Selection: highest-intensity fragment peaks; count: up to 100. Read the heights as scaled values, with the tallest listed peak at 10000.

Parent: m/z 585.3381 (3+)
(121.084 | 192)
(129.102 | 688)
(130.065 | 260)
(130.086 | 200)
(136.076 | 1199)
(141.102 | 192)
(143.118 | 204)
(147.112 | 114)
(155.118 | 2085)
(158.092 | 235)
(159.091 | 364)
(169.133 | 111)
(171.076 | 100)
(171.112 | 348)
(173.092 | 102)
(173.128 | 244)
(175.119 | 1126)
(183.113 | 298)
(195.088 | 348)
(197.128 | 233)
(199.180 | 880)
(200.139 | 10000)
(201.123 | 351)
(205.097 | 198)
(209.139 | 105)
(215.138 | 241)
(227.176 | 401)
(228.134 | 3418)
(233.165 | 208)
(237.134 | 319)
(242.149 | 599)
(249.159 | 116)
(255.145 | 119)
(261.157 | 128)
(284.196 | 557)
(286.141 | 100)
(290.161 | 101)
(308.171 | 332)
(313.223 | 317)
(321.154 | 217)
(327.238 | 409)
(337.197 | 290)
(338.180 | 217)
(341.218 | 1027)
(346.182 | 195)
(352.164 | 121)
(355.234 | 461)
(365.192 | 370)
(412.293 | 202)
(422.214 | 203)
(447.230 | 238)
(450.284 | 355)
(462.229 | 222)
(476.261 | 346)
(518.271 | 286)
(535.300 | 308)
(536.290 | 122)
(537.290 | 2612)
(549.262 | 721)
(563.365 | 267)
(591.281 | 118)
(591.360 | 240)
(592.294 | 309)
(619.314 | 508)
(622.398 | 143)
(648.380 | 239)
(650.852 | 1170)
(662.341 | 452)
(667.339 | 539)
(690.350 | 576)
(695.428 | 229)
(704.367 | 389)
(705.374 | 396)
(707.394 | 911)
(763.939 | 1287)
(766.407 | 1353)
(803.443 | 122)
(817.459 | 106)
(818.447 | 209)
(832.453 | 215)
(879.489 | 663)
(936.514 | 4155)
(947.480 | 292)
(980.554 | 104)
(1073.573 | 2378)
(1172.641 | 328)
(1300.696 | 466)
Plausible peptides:
#1 [Carbamidomethyl]-GILLGAVHGIVESLYR: 70%
Observed mass: 1752.992 Da
Fragment ions: 175.119 is y1, 338.180 is y2, 667.339 is y5, 766.407 is y6, 879.489 is y7, 936.514 is y8, 1073.573 is y9, 537.290 is y9++, 1172.641 is y10, 1300.696 is y12, 650.852 is y12++, 707.394 is y13++, 763.939 is y14++, 228.134 is b2, 341.218 is b3, 158.092 is y1-NH3, 321.154 is y2-NH3, 200.139 is a2, 313.223 is a3, 143.118 is internal LG-CO, 171.112 is internal LG, 173.128 is internal SL-CO, 183.113 is internal SL-H2O, 195.088 is internal HG, 199.180 is internal IL-CO, 201.123 is internal SL, 209.139 is internal VH-CO, 227.176 is internal IL, 237.134 is internal VH, 242.149 is internal LGA, 284.196 is internal LLG, 308.171 is internal AVH, 355.234 is internal LLGA, 365.192 is internal GAVH, 136.076 is immonium Y

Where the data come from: The sample comes from Phaeodactylum tricornutum. Sample details: material: cells. Digestion protease: trypsin. The spectra were recorded on Q Exactive Plus.